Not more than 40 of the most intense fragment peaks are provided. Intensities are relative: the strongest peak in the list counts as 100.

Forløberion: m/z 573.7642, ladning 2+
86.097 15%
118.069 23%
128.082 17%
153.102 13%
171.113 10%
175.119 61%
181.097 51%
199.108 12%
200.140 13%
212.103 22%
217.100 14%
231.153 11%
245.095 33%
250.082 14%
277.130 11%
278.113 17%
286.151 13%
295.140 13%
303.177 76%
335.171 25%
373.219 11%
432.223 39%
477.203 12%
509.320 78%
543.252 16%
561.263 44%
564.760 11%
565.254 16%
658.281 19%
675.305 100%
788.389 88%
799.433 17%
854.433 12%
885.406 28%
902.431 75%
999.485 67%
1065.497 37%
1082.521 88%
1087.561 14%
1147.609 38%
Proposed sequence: M(ox)PNLNEEQR [0.99]
Monoisotopic mass: 1145.5135 Da
Error: +0.3 ppm
Share of listed intensity explained: 63%
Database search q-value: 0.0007
From protein: Immunoglobulin G-binding protein A (spa, P38507)
Taxon: Staphylococcus aureus
Fragment matches: 175.119 -> y1, 303.177 -> y2, 432.223 -> y3, 561.263 -> y4, 675.305 -> y5, 788.389 -> y6, 902.431 -> y7, 999.485 -> y8, 245.095 -> b2, 286.151 -> y2-NH3, 543.252 -> y4-H2O, 658.281 -> y5-NH3, 885.406 -> y7-NH3, 181.097 -> b2-CH4SO, 295.140 -> b3-CH4SO, 217.100 -> a2, 564.760 -> prec-H2O^2, 565.254 -> prec-NH3^2, 212.103 -> int PN, 86.097 -> imm(L/I)

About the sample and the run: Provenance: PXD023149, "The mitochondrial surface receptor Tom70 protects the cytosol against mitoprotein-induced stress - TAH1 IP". Taxonomy: Saccharomyces cerevisiae. Experimental condition: material: cell lysate; extract: GFP-Trap immunoprecipitate. Protease: trypsin. MS/MS acquired on Q Exactive HF. Fragments with a clear isotope pattern were recalculated as singly charged ions.